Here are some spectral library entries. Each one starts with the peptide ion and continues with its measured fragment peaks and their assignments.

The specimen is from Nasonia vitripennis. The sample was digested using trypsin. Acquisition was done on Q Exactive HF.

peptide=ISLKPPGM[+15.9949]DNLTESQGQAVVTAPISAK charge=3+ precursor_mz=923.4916
	786.472 = 100 "y8"
	515.317 = 74 "y5"
	687.403 = 73 "y7"
	956.580 = 72 "y10"
	885.541 = 67 "y9"
	1141.656 = 66 "y12"
	586.356 = 33 "y6"
	1248.658 = 28
	242.186 = 28 "int LK"
	971.410 = 21
	305.180 = 20 "y3"
	296.196 = 19 "b3-18"
	999.497 = 18
	244.165 = 18
	1356.751 = 17 "y14"
	1084.642 = 17 "y11"
	827.412 = 16
	1605.796 = 16
	898.456 = 16
	940.423 = 15
	1412.715 = 14 "b13"
	1186.527 = 14
	1182.628 = 14 "b11"
	1361.736 = 14
	1169.603 = 14
	201.123 = 13 "b2"
	741.326 = 13
	1069.531 = 12 "b10"
	1334.590 = 12
	1164.072 = 11 "y23^2+"
	1205.548 = 11
	642.329 = 11 "b12^2+"
	1134.607 = 11
	216.097 = 11 "int SQ"
	906.453 = 11
	1485.776 = 11 "y15"
	1269.699 = 11 "y13"
	1413.696 = 10
	842.384 = 10
	329.218 = 10 "int SLK"
	1085.617 = 9
	442.299 = 9 "b4"
	1124.622 = 9 "y12-17"
	1284.651 = 9 "y25^2+"
	939.422 = 9
	1499.707 = 9
	1154.584 = 9
	869.407 = 9
	1283.657 = 9 "b12"
	289.161 = 9
	1170.586 = 9
	721.812 = 9
	1371.591 = 9
	907.430 = 8
	488.215 = 8
	1587.783 = 8
	905.500 = 8
	1005.496 = 8
	1442.624 = 8
	875.437 = 8
	628.239 = 8 "int PPGM[+15.9949]DN"
	942.453 = 8 "b18^2+"
	1541.671 = 8
	577.805 = 8
Estimated confidence: firm